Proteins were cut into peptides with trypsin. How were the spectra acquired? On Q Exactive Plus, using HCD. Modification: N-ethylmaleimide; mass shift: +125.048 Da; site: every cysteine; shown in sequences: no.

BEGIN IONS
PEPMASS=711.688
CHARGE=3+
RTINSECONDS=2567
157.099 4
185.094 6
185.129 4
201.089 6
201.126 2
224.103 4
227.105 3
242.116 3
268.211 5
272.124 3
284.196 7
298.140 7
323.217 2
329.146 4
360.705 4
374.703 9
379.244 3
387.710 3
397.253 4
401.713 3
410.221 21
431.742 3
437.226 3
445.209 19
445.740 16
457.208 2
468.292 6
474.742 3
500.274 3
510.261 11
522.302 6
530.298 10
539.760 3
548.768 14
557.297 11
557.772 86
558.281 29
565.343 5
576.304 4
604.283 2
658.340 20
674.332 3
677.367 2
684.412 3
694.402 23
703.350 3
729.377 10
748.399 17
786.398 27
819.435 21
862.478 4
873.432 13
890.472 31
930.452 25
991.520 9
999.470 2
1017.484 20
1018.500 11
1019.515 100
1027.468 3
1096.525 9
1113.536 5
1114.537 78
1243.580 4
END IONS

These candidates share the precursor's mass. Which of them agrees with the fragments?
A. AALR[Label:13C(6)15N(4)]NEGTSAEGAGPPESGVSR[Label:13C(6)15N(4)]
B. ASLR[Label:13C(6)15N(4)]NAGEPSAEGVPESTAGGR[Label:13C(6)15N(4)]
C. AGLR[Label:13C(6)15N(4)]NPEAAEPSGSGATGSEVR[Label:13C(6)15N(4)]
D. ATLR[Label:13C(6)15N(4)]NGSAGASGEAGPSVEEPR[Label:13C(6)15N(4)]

C - AGLR[Label:13C(6)15N(4)]NPEAAEPSGSGATGSEVR[Label:13C(6)15N(4)]. Looking at matched b and y ions, we get 1 for A, 2 for B, 23 for C and 1 for D.

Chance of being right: 99%
Labelled peaks: {"y1": 185.13, "y2": 284.20, "y4": 500.27, "y5": 557.30, "y6": 658.34, "y7": 729.38, "y8": 786.40, "y9": 873.43, "y10": 930.45, "y11": 1017.48, "y12": 1114.54, "y12^2+": 557.77, "y13": 1243.58, "b5": 522.30, "b7": 748.40, "b7^2+": 374.70, "b8": 819.44, "b8^2+": 410.22, "b9": 890.47, "b9^2+": 445.74, "b10": 1019.52, "b10^2+": 510.26, "b14^2+": 674.33, "y11-H2O": 999.47, "y12-H2O": 1096.53, "y12-H2O^2+": 548.77, "a9": 862.48, "a10": 991.52, "int(PS-CO)": 157.10, "int(PS)": 185.09, "int(EA)": 201.09, "int(PSG-H2O)": 224.10, "int(PE)": 227.11, "int(PSG)": 242.12, "int(EAA)": 272.12, "int(PEA)": 298.14, "int(PSGS)": 329.15, "int(PSGSGA)": 457.21}